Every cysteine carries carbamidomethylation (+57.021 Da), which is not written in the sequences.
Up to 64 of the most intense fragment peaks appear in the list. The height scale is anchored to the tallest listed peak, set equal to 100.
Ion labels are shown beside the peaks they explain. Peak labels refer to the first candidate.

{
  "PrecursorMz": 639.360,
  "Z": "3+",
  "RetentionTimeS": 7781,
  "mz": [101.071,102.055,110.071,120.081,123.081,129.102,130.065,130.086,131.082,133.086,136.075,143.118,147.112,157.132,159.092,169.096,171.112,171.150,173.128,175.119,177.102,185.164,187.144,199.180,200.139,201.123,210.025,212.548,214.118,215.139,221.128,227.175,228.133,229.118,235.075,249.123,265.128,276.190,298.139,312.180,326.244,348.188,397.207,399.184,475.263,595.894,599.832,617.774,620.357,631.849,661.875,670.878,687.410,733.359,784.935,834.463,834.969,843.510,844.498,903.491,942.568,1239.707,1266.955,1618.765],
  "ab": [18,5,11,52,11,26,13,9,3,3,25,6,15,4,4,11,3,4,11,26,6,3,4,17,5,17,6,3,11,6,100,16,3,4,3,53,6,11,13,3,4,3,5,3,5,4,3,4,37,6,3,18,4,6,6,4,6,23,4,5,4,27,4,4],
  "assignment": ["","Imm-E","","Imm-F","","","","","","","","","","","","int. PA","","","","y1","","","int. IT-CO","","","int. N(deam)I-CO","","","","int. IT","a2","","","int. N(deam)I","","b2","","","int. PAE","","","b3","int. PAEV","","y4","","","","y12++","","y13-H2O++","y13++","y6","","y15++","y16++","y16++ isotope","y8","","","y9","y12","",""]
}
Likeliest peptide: TFVN(deam)ITPAEVGVLVGKDR
Match confidence: 80%
Could also be: TFVNITPAEVGVLVGKDR selected as M+1 (10%)
From protein: Profilin-1 (PFN1, P07737) | Taxon: Homo sapiens | Measured neutral mass: 1915.058 Da

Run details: The sample was obtained from Homo sapiens. Experimental condition: strain: primary erythroid progenitor (CFU-E) cells; material: whole cell lysate; clinical group: healthy donor; treatment: unstimulated, growth factor deprived; method: label-free LC-MS/MS, Q Exactive. enzyme=trypsin. Fragment ions were generated by HCD.